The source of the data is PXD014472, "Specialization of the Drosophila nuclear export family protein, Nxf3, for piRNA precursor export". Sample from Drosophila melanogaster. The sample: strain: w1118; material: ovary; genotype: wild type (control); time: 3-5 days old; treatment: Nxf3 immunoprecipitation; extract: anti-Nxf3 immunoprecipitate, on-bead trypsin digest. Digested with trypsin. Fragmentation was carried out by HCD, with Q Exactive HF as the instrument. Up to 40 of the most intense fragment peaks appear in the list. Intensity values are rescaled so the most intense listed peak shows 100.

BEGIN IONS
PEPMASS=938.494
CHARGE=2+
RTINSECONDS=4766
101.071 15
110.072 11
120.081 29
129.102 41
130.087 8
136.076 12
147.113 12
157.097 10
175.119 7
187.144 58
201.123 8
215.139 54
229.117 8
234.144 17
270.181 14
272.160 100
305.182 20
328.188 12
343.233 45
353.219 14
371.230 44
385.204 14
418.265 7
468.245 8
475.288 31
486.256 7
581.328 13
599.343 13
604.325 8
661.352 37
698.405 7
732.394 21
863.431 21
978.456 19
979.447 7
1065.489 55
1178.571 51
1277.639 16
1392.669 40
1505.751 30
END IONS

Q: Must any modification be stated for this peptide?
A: None to report.

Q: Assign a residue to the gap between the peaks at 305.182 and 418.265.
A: The peaks are 113.083 apart, matching leucine or isoleucine (L/I) with residue mass 113.084.

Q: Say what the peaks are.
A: 147.113 (y(1) +K); 234.144 (y(2) +S); 305.182 (y(3) +A); 418.265 (y(4) +L); 475.288 (y(5) +G); 604.325 (y(6) +E); 661.352 (y(7) +G); 732.394 (y(8) +A); 863.431 (y(9) +M); 978.456 (y(10) +D); 1065.489 (y(11) +S); 1178.571 (y(12) +L); 1277.639 (y(13) +V); 1392.669 (y(14) +D); 1505.751 (y(15) +I); 215.139 (b(2) +TL); 272.160 (b(3) +G); 371.230 (b(4) +V); 599.343 (b(6) +ID); 698.405 (b(7) +V); 129.102 (y(1)-H2O); 130.087 (y(1)-NH3); 353.219 (b(4)-H2O); 581.328 (b(6)-H2O); 187.144 (a(2)); 343.233 (a(4)); 157.097 (internal GV); 201.123 (internal LS); 229.117 (internal ID); 270.181 (internal LGV); 328.188 (internal VID)

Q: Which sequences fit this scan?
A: TLGVIDVLSDMAGEGLASK 99%

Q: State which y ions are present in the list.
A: y1, y2, y3, y4, y5, y6, y7, y8, y9, y10, y11, y12, y13, y14 and y15.

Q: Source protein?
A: Elongator complex protein 6 (Elp6, Q9VFW4), residues 79 to 97; it is shared, with other genes numbering 1.

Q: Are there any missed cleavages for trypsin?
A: None were missed.

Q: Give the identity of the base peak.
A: The annotation at m/z 272.160 is b(3), which stands for the first 3 residues (TLG), charge 1+.